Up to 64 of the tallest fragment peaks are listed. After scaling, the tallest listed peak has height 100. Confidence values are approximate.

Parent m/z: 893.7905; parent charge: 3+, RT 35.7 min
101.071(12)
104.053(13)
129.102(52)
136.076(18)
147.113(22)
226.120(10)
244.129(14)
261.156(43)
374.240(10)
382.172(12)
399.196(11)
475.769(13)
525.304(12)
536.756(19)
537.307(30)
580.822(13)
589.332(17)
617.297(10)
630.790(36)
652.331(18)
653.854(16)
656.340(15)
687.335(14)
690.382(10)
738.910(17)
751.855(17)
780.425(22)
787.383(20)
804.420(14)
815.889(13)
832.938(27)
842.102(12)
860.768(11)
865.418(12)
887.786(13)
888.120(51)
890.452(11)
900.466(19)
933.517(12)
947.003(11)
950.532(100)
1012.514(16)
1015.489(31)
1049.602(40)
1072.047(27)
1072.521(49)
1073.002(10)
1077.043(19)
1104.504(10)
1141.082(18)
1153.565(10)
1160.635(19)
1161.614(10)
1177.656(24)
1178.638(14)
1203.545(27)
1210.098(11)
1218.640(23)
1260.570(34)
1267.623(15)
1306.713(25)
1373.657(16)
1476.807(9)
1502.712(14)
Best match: VGNGAKEMLDGMGLEQVGLKDYLNK - 0.99
Theoretical neutral mass: 2678.3408 Da | Bonds covered: 20 of 24 | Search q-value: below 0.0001 | From protein: Saccharopine dehydrogenase [NAD(+), L-lysine-forming] (Celly_2261, F0RFV6) | Taxon: Cellulophaga lytica | Order taken from the database: G2-A5, G18-L19
Explained peaks: 101.071 -> Q immonium, 104.053 -> M immonium, 129.102 -> a2, 136.076 -> Y immonium, 147.113 -> y1, 244.129 -> y2-NH3, 261.156 -> y2, 374.240 -> y3, 382.172 -> b5-NH3, 399.196 -> b5, 475.769 -> y8++, 525.304 -> y9++, 536.756 -> b11++, 537.307 -> y4, 580.822 -> y10-NH3++, 589.332 -> y10++, 630.790 -> b13++, 652.331 -> y5, 653.854 -> y11++, 656.340 -> b7, 687.335 -> b14++, 738.910 -> y13++, 751.855 -> b15++, 780.425 -> y6, 787.383 -> b8, 804.420 -> y14++, 815.889 -> b16++, 832.938 -> y15++, 860.768 -> y24+++, 865.418 -> b17++, 887.786 -> precursor-H2O+++, 888.120 -> precursor-NH3+++, 890.452 -> y16++, 900.466 -> b9, 933.517 -> y8-NH3, 947.003 -> y17++, 950.532 -> y8, 1012.514 -> y18++, 1015.489 -> b10, 1049.602 -> y9, 1072.521 -> b11, 1077.043 -> y19++, 1141.082 -> y20++, 1153.565 -> b22++, 1160.635 -> y10-NH3, 1177.656 -> y10, 1203.545 -> b12, 1210.098 -> b23++, 1260.570 -> b13, 1306.713 -> y11, 1373.657 -> b14, 1476.807 -> y13, 1502.712 -> b15

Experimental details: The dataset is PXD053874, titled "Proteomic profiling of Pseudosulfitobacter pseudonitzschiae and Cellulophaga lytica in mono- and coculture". Species listed for the study: Cellulophaga lytica and Pseudosulfitobacter pseudonitzschiae. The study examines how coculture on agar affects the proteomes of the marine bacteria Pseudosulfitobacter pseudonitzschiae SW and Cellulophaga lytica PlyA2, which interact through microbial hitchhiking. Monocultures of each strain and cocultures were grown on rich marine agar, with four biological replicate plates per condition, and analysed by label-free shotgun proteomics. The sample: material: cells from agar colonies; medium: RMAR agar (1.2% agar). Enzymatic digestion was performed using trypsin. Measured on Orbitrap Exploris 480 (HCD).